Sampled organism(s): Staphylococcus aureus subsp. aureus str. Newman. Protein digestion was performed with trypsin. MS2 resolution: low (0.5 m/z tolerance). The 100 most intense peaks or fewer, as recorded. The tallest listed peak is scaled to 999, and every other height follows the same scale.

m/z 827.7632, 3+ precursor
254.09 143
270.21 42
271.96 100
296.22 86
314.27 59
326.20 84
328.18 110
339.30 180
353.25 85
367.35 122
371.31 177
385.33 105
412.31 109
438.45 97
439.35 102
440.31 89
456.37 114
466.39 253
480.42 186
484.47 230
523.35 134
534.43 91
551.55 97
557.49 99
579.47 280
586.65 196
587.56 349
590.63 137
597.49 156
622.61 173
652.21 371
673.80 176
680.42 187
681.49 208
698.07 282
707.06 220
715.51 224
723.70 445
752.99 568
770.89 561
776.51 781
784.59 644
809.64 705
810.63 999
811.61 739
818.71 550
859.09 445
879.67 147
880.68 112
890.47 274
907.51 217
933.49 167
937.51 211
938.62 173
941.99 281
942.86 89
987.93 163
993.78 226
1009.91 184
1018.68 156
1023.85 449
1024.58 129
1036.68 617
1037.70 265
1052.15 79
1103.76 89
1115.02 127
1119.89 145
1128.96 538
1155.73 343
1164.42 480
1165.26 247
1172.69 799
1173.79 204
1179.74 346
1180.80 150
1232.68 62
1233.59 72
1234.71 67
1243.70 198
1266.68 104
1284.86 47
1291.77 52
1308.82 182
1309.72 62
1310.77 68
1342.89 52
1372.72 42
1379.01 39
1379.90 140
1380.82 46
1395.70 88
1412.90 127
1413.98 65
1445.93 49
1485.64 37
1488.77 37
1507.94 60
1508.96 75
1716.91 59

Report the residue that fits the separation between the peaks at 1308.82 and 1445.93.
Peak-to-peak difference 137.11; matches histidine (H), residue mass 137.06.

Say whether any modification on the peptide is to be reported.
Yes, the peptide has a heavy SILAC label on R1, a heavy SILAC label on R16 and a heavy SILAC label on K21.

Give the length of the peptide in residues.
21 residues long.

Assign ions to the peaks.
y3 339.30
b10 2+ 587.56
y10 2+ 590.63
b11 2+ 652.21
b12 2+ 680.42
y12 2+ 723.70
b19 3+ 752.99
b20 3+ 776.51
b15 2+ 859.09
b8-NH3 890.47
b8 907.51
b16 2+ 941.99
y17 2+ 987.93
y8 993.78
b17 2+ 1023.85
b9 1036.68
b9 M+1 1037.70
y18 2+ 1052.15
b19 2+ 1128.96
b20 2+ 1164.42
y10 1179.74
y10 M+1 1180.80
y11-NH3 1291.77
y11 1308.82
y11 M+1 1309.72
y12 1445.93
b13 1488.77
b15 1716.91

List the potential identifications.
R(+10)LVEENGVEHEGELDR(+10)YPLAK(+8) (confidence 0.99)

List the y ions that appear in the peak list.
y3, y8, y10, y11, y12, y17 and y18.

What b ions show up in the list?
b8, b9, b10, b11, b12, b13, b15, b16, b17, b19 and b20.

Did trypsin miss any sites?
None present.